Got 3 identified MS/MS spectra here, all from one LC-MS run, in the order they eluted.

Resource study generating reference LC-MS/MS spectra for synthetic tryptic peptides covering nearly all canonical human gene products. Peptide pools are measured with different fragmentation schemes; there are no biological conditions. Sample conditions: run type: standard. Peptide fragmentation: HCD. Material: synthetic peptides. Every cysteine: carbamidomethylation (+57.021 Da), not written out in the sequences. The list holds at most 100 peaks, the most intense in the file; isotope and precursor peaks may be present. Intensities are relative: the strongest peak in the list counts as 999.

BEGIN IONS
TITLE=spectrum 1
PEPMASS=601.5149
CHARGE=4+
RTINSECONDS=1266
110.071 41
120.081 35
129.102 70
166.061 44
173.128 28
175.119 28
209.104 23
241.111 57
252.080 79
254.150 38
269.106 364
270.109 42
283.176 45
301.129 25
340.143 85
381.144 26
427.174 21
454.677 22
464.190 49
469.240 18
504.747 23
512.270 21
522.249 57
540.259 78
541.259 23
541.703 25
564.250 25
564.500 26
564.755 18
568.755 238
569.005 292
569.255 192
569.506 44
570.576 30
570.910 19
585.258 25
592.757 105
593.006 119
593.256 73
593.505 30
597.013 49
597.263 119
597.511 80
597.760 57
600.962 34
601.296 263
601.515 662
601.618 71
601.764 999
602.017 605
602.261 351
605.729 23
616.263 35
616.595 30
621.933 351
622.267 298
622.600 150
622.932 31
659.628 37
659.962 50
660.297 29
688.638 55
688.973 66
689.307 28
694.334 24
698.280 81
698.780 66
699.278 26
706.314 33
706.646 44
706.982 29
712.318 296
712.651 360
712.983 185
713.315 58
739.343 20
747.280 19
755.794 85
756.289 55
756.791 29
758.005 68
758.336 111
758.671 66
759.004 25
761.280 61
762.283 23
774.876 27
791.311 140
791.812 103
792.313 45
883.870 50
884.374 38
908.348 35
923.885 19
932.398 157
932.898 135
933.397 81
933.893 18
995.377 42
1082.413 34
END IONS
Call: MHASLPGKADGQQSSFCHCER 0.99
Theoretical neutral mass: 2402.0314 Da
Error: -0.4 ppm
Measured neutral mass: 2402.030 Da
Interpreted peaks: 110.071: Imm-H, 120.081: Imm-F, 175.119: y1, 209.104: HA internal, 241.111: a2, 269.106: b2, 270.109: b2 iso1, 283.176: PGK internal, 301.129: y4++, 340.143: b3, 381.144: y5++, 427.174: b4, 454.677: y6++, 464.190: y3, 469.240: PGKAD internal, 504.747: b10++, 522.249: b5-H2O, 540.259: b5, 541.259: b5 iso1, 568.755: y20++++, 569.005: y20++++ iso1, 569.255: y20++++ iso2, 569.506: y20++++ iso3, 570.576: y14+++, 570.910: y14+++ iso1, 597.013: p-H2O++++, 597.263: p-NH3++++, 597.511: p-NH3++++ iso1, 597.760: p-NH3++++ iso2, 601.515: p++++, 601.764: p++++ iso1, 602.017: p++++ iso2, 621.933: y16+++, 622.267: y16+++ iso1, 622.600: y16+++ iso2, 622.932: y16+++ iso3, 659.628: y17+++, 659.962: y17+++ iso1, 660.297: y17+++ iso2, 688.638: y18+++, 688.973: y18+++ iso1, 689.307: y18+++ iso2, 694.334: b7, 698.280: y11++, 698.780: y11++ iso1, 699.278: y11++ iso2, 712.318: y19+++, 712.651: y19+++ iso1, 712.983: y19+++ iso2, 713.315: y19+++ iso3, 739.343: b15-H2O++, 747.280: y12-NH3++, 755.794: y12++, 756.289: y12++ iso1, 756.791: y12++ iso2, 758.005: y20+++, 758.336: y20+++ iso1, 758.671: y20+++ iso2, 759.004: y20+++ iso3, 761.280: y5, 762.283: y5 iso1, 791.311: y13++, 791.812: y13++ iso1, 792.313: y13++ iso2, 883.870: y15++, 884.374: y15++ iso1, 908.348: y6, 923.885: y16-NH3++, 932.398: y16++, 932.898: y16++ iso1, 933.397: y16++ iso2, 933.893: y16++ iso3, 995.377: y7, 1082.413: y8

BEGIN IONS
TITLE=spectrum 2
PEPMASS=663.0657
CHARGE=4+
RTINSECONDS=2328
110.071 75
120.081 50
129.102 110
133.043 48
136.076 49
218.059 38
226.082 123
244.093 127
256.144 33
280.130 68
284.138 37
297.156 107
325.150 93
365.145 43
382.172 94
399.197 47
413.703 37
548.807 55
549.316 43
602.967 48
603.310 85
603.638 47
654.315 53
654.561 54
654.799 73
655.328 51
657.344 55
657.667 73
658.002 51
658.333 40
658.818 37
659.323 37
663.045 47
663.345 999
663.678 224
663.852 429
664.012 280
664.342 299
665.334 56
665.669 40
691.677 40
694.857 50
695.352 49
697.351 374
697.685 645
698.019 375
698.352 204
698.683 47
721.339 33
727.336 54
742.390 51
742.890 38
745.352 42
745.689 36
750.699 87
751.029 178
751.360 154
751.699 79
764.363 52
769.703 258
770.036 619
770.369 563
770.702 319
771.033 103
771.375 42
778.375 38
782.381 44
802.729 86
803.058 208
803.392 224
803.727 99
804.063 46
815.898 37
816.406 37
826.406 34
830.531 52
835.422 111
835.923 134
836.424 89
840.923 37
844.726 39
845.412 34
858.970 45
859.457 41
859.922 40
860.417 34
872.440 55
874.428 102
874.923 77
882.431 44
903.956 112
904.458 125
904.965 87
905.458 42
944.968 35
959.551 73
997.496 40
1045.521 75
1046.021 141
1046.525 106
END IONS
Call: ENVGCPWHWCNIHEALIRTEK 0.99
Theoretical neutral mass: 2648.2376 Da
Error: -1.5 ppm
Measured neutral mass: 2648.234 Da
Interpreted peaks: 110.071: Imm-H, 129.102: y1-H2O, 133.043: Imm-C(cam), 226.082: b2-H2O, 244.093: b2, 325.150: b3-H2O, 382.172: b4-H2O, 548.807: y9++, 602.967: y14+++, 658.818: p-NH3++++, 697.351: y16+++, 697.685: y16+++ iso1, 698.019: y16+++ iso2, 698.352: y16+++ iso3, 742.390: y12++, 742.890: y12++ iso1, 750.699: y17+++, 751.029: y17+++ iso1, 751.360: y17+++ iso2, 751.699: y17+++ iso3, 769.703: y18+++, 770.036: y18+++ iso1, 770.369: y18+++ iso2, 770.702: y18+++ iso3, 802.729: y19+++, 803.058: y19+++ iso1, 803.392: y19+++ iso2, 803.727: y19+++ iso3, 826.406: y13-H2O++, 835.422: y13++, 835.923: y13++ iso1, 836.424: y13++ iso2, 903.956: y14++, 904.458: y14++ iso1, 904.965: y14++ iso2, 959.551: y8, 1045.521: y16++, 1046.021: y16++ iso1, 1046.525: y16++ iso2

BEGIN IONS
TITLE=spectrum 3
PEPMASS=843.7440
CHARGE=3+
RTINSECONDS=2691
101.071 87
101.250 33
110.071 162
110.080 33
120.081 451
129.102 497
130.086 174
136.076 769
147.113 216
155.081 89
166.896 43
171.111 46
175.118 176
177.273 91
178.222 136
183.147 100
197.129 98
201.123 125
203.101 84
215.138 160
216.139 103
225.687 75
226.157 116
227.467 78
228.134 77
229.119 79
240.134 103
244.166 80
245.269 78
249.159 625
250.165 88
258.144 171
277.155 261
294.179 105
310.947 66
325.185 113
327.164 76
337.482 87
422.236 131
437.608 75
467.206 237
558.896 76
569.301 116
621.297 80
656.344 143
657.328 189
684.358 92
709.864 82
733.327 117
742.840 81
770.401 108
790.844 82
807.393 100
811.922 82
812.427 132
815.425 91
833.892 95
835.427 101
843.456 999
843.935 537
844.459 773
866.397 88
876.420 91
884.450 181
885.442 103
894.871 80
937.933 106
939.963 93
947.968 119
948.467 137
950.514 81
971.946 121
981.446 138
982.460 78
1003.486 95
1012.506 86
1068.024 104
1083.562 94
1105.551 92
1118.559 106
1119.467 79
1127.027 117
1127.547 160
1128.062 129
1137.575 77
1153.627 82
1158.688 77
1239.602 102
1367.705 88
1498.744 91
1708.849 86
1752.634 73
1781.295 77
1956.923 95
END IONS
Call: YLTEQSGHMDNRQSLLSFFQK 0.90
Theoretical neutral mass: 2528.2118 Da
Error: -0.6 ppm
Measured neutral mass: 2528.210 Da
Interpreted peaks: 101.071: Imm-Q, 110.071: Imm-H, 120.081: Imm-F, 129.102: y1-H2O, 130.086: y1-NH3, 136.076: Imm-Y, 147.113: y1, 249.159: a2, 250.165: a2 iso1, 258.144: y2-NH3, 277.155: b2, 422.236: y3, 569.301: y4, 656.344: y5, 807.393: y13++, 947.968: y16++, 948.467: y16++ iso1, 971.946: b17-H2O++, 1003.486: y17-NH3++, 1127.027: y19++